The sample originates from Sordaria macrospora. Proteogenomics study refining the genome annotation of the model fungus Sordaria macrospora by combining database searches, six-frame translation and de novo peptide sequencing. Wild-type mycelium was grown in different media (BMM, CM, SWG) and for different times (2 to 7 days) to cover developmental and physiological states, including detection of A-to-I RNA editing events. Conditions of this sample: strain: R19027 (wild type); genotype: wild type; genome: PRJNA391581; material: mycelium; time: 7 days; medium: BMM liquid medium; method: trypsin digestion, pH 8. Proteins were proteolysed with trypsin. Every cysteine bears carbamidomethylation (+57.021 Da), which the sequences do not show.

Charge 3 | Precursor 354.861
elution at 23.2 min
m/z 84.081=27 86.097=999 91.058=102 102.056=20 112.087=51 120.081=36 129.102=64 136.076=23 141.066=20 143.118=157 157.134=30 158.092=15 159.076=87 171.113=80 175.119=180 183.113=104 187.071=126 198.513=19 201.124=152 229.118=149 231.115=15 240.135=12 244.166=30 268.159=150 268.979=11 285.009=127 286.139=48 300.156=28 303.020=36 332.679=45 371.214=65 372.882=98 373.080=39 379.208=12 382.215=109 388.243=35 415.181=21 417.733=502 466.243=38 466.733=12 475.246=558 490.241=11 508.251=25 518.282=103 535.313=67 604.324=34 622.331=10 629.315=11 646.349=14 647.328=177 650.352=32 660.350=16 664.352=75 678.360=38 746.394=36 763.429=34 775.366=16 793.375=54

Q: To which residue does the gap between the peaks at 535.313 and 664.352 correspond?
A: The interval measures 129.039 and matches glutamate (E), residue mass 129.043.

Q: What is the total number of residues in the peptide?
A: The peptide has 9 residues.

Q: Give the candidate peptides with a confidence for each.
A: LDAVEFGRR (prob. 99%)

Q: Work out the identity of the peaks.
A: 86.097 immonium L/I, 102.056 immonium E, 112.087 immonium R-NH3, 120.081 immonium F, 143.118 internal AV-CO, 158.092 y1-NH3, 159.076 internal DA-CO, 171.113 internal AV, 175.119 y1, 187.071 internal DA, 201.124 a2, 229.118 b2, 268.159 y4^2+, 286.139 internal DAV, 300.156 b3, 332.679 y5^2+, 371.214 y3-NH3, 382.215 y6^2+, 388.243 y3, 415.181 internal DAVE, 417.733 y7^2+, 466.243 y8-H2O^2+, 466.733 y8-NH3^2+, 475.246 y8^2+, 490.241 internal EFGR, 518.282 y4-NH3, 535.313 y4, 646.349 y5-H2O, 647.328 y5-NH3, 664.352 y5, 746.394 y6-NH3, 763.429 y6

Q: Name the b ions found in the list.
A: b2 and b3.

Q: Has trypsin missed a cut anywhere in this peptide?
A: After R8; 1 in total.

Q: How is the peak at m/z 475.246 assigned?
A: The peak at m/z 475.246 comes from y8^2+, that is, the last 8 residues (DAVEFGRR), charge 2+.

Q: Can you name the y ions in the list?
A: y1, y3, y4, y5, y6, y7 and y8.